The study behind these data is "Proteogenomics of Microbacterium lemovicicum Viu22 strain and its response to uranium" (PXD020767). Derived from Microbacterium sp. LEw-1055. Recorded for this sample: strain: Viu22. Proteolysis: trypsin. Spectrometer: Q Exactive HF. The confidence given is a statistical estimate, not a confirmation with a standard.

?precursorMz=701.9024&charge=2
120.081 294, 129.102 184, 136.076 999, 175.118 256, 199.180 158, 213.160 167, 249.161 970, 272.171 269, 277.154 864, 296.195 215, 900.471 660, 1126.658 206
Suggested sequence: LYLLSLLDEAPR [moderate] / LYILSLLDEAPR [very weak]
I/L variants: identical fragment masses.
Observed mass: 1401.790 Da
Peak identities, taking the likeliest candidate:
120.081 294 none, 129.102 184 none, 136.076 999 Y immonium, 175.118 256 y1, 199.180 158 none, 213.160 167 none, 249.161 970 a2, 272.171 269 y2, 277.154 864 b2, 296.195 215 none, 900.471 660 y8, 1126.658 206 none